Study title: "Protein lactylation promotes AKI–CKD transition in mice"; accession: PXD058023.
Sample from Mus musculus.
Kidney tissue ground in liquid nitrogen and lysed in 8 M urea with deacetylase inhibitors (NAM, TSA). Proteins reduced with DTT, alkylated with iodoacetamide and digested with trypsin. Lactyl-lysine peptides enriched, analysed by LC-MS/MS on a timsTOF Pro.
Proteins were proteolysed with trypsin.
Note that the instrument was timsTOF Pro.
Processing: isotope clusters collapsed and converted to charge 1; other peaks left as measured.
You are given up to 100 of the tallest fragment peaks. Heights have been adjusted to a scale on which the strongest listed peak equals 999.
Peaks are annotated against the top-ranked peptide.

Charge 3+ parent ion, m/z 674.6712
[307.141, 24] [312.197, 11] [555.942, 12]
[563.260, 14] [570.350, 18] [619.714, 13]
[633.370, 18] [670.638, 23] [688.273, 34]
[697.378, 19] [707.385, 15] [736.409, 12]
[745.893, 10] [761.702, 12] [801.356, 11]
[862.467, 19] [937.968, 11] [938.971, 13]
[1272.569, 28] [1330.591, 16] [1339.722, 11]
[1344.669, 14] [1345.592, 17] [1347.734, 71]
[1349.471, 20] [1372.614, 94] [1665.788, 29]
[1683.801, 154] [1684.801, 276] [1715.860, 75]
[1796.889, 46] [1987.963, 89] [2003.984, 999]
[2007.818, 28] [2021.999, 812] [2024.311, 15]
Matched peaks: {"307.141": "y2", "563.260": "y9-NH3(2+)", "688.273": "y5", "801.356": "y6", "862.467": "b7-H2O", "1372.614": "y11", "1665.788": "y13-H2O", "1683.801": "y13", "1684.801": "y13+i", "1715.860": "b14", "1796.889": "y14", "2021.999": "parent"}
Ranking:
* QPLPK[hydroxyisobutyryl]TEVNQIHEDC[Carbamidomethyl]K (0.40)
* other (0.60)
Observed mass: 2020.992 Da